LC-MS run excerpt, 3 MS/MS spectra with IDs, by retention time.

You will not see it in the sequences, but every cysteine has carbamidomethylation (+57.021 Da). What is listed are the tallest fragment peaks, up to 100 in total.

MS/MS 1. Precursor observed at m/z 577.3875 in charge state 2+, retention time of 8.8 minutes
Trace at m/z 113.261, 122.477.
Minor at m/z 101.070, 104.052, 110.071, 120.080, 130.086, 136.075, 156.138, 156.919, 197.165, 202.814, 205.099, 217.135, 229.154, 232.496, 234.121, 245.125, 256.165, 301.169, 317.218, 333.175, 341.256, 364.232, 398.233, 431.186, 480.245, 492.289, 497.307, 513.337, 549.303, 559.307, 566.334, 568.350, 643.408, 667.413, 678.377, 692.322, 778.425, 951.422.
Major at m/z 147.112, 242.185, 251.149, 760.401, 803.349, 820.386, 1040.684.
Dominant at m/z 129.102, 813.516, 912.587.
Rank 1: LKVGLQVVAVK (90%)
Mods: none | Calculated monoisotopic mass: 1152.7594 Da | Precursor mass error: +0.9 ppm | Matched intensity: 53% | Residues whose order the peaks leave open: G4-L5, Q6-V8, A9-V10
Peaks accounted for: y1 (147.112), y3 (317.218), y6 (643.408), y8 (813.516), y9 (912.587), y10 (1040.684), b2 (242.185), b3 (341.256), y1-H2O (129.102), y1-NH3 (130.086), y2-NH3 (229.154), Imm-Q (101.070)

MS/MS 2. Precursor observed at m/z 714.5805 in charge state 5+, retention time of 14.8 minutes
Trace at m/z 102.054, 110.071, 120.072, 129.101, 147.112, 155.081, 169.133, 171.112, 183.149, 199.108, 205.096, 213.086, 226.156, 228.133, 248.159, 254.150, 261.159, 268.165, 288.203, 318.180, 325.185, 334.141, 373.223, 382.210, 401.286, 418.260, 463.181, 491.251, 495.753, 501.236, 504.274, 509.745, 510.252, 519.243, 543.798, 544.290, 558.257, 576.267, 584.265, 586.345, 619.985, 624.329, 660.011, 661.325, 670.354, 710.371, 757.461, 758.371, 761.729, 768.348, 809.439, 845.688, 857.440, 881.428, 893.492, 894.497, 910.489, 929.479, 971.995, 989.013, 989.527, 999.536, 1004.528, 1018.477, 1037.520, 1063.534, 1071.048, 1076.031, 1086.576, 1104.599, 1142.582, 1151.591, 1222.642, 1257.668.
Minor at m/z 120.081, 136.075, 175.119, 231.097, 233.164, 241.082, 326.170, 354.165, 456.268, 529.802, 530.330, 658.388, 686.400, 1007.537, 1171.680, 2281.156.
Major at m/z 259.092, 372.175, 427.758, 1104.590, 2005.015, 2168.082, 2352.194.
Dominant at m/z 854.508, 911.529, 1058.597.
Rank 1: LNSHMNALHLGSQANRLFYLALPPTVYEAVTK (99%)
Mods: none | Calculated monoisotopic mass: 3567.8660 Da | Precursor mass error: +0.0 ppm | Matched intensity: 28% | Residues whose order the peaks leave open: L1-N2, S3-A7, L10-L17, Y27-E28, A29-V30
Peaks accounted for: y1 (147.112), y2 (248.159), y4 (418.260), y6 (710.371), y7 (809.439), y8 (910.489), y9 (1007.537), y9^2+ (504.274), y10 (1104.590), b2 (228.133), b7 (768.348), b8 (881.428), b9 (1018.477), b9^2+ (509.745), b17^2+ (929.479), b17^3+ (619.985), b18 (2005.015), b19 (2168.082), b20 (2281.156), b21 (2352.194), y1-H2O (129.101), y9-H2O (989.527), y9-NH3^2+ (495.753), y10-H2O (1086.576), y10-H2O^2+ (543.798), y10-NH3^2+ (544.290), b9-NH3^2+ (501.236), b19-NH3^2+ (1076.031), Imm-E (102.054), Imm-H (110.071), Imm-F (120.081), Imm-Y (136.075)
Probable second peptide in the scan: EEIFGPVQEILR, charge 2, m/z 715.39; its peaks: y1 (175.119), b2 (259.092), y2 (288.203), b3 (372.175), y3 (401.286), b4 (519.243), y4 (530.330), b5 (576.267), y5 (658.388), y7 (854.508), y8 (911.529), y9 (1058.597), y10 (1171.680)

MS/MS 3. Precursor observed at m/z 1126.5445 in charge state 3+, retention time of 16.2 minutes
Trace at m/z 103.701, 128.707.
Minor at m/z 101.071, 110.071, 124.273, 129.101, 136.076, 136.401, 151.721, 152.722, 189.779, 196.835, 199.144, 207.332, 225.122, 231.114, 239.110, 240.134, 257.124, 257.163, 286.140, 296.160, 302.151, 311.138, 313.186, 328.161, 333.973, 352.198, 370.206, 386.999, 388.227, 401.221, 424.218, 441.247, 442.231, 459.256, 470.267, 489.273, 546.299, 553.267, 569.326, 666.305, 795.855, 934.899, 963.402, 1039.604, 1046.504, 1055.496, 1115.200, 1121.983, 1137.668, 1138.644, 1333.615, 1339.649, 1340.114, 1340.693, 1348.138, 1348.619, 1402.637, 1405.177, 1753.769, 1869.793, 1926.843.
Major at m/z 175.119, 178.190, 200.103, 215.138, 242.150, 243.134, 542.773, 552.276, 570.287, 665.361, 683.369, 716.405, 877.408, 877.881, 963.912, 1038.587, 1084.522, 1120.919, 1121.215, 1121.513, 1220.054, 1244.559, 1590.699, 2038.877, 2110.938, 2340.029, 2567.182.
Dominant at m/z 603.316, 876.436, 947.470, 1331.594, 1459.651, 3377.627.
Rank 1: ELAQQIQKVVMALGDYMGASCHACIGGTNVR (99%)
Mods: only the fixed ones | Calculated monoisotopic mass: 3376.6149 Da | Precursor mass error: -0.9 ppm | Matched intensity: 77% | Residues whose order the peaks leave open: E1-L2, A3-Q4, M11-A12, N29-V30
Peaks accounted for: y1 (175.119), y3 (388.227), y4 (489.273), y5 (546.299), y6 (603.316), y7 (716.405), y8 (876.436), y9 (947.470), y10 (1084.522), y10^2+ (542.773), y11 (1244.559), y12 (1331.594), y12^2+ (666.305), y13 (1402.637), y14 (1459.651), y15 (1590.699), y15^2+ (795.855), y16 (1753.769), y17^2+ (934.899), y18^2+ (963.402), y19 (2038.877), y22 (2340.029), y23^2+ (1220.054), y24 (2567.182), y25^2+ (1348.138), b2 (243.134), b4 (442.231), b5 (570.287), b6 (683.369), b8^2+ (470.267), b9 (1038.587), b10 (1137.668), b10^2+ (569.326), y2-NH3 (257.163), b2-H2O (225.122), b3-H2O (296.160), b4-H2O (424.218), b5-H2O (552.276), b5-NH3 (553.267), b6-H2O (665.361), a2 (215.138), precursor (3377.627), int VV (199.144), int AQ (200.103), int VM (231.114), int QI (242.150), int QQ (257.124), int LGD (286.140), int VMA (302.151), int LAQ (313.186), int AQQ (328.161), int QQI (370.206), int VVMA (401.221), int LAQQ (441.247), Imm-Q (101.071), Imm-H (110.071), Imm-Y (136.076), y18^2+ isotope (963.912)

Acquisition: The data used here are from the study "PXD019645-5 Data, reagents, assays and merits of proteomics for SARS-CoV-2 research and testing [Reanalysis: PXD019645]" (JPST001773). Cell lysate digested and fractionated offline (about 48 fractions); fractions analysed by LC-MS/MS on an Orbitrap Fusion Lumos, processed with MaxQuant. The peptides come from proteins digested with trypsin. The instrument used was Orbitrap Fusion Lumos.